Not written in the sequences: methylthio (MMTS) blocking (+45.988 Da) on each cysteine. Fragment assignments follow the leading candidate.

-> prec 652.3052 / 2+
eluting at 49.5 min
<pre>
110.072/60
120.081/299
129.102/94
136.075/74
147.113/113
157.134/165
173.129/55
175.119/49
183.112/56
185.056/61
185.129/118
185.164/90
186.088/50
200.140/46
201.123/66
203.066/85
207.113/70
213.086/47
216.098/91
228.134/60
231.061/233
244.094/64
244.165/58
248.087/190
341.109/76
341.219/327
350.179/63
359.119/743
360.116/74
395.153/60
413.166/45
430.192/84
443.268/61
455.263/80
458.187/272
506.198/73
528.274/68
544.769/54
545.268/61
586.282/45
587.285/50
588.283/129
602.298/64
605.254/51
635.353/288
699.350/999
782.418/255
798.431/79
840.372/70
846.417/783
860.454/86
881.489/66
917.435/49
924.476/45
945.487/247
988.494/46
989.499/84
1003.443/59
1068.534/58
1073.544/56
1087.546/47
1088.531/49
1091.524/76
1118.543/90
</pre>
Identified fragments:
147.113 y1 +K
244.165 y2 +P
341.219 y3 +P
455.263 y4 +N
602.298 y5 +M(ox)
699.350 y6 +P
350.179 y6²⁺
846.417 y7 +F
945.487 y8 +V
1073.544 y9 +Q
231.061 b2 +DD
359.119 b3 +Q
458.187 b4 +V
605.254 b5 +F
129.102 y1-H2O
635.353 y6-CH4SO
782.418 y7-CH4SO
881.489 y8-CH4SO
586.282 y10-NH3²⁺
341.109 b3-H2O
203.066 a2
430.192 a4
200.140 internal QV-CO
216.098 internal DQ-CO
228.134 internal QV
244.094 internal DQ
120.081 immonium F
Putative peptide: DDQVFPM(ox)NPPK (confidence 0.99)
Formula: C57H86N14O19S; Monoisotopic mass: 1302.5914 Da; Share of listed intensity explained: 68%; Bonds covered: 9 of 10; Precursor neutral mass: 1302.596 Da; Residues whose order the peaks leave open: none

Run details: The biological material was derived from Rattus norvegicus. The sample: strain: BXH6 recombinant inbred; material: liver; genotype: Tuft1 nonsense mutant. Digested with trypsin. The instrument in this experiment was Orbitrap Exploris 480; ions were fragmented by HCD.